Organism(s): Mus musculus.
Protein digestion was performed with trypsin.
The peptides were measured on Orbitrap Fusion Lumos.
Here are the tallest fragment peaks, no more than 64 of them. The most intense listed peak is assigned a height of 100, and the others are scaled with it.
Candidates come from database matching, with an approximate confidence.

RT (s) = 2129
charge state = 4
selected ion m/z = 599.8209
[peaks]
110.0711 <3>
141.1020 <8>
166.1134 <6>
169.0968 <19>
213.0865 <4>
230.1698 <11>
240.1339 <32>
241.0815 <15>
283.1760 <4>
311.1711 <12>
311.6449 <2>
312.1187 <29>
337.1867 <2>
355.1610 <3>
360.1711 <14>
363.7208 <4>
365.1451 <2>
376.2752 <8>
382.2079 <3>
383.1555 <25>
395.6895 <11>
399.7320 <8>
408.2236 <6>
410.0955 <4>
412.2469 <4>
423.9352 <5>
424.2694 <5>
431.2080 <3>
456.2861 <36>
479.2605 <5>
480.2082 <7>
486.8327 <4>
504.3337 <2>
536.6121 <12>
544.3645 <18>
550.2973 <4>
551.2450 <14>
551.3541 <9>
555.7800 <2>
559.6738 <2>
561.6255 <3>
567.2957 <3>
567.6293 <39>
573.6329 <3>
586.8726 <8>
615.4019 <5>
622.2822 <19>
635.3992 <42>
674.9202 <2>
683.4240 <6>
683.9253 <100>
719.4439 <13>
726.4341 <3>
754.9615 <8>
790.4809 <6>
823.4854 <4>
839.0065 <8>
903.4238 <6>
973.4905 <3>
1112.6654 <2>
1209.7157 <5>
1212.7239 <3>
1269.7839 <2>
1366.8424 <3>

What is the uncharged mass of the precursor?
Multiplying (m/z − 1.00728) by 4 gives a neutral mass of 2395.254 Da.

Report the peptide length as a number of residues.
It has 20 residues.

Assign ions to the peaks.
y1	376.2752
y3	544.3645
y4	615.4019
y5^2	486.8327
y6^2	551.3541
y7^2	586.8726
y8	1269.7839
y8^2	635.3992
y8^3	423.9352
y9	1366.8424
y9^2	683.9253
y9^3	456.2861
y10^2	719.4439
y11^2	754.9615
y12^2	790.4809
y13^2	839.0065
y13^3	559.6738
b3	410.0955
y9-H2O^2	674.9202
b2-H3PO4	241.0815
b3-H3PO4	312.1187
b4-H3PO4	383.1555
b5-H3PO4	480.2082
b6-H3PO4	551.2450
b7-H3PO4	622.2822
int. AP-CO	141.1020
int. AP	169.0968
int. AAP	240.1339
int. AAPA	311.1711
int. PAAP	337.1867
int. PAAPA	408.2236
int. PAAPAA	479.2605
int. PAEK(+229.16)A	726.4341
int. PPAEK(+229.16)A	823.4854
tag ion	230.1698
y8^3+i	424.2694

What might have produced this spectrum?
(+42.01)-S(+79.97)EAAPAAPAAAPPAEK(+229.16)APAK(+229.16) (very strong)

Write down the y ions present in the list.
y1, y3, y4, y5, y6, y7, y8, y9, y10, y11, y12 and y13.

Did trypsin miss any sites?
The missed-cleavage count is 1, with no cut after K16.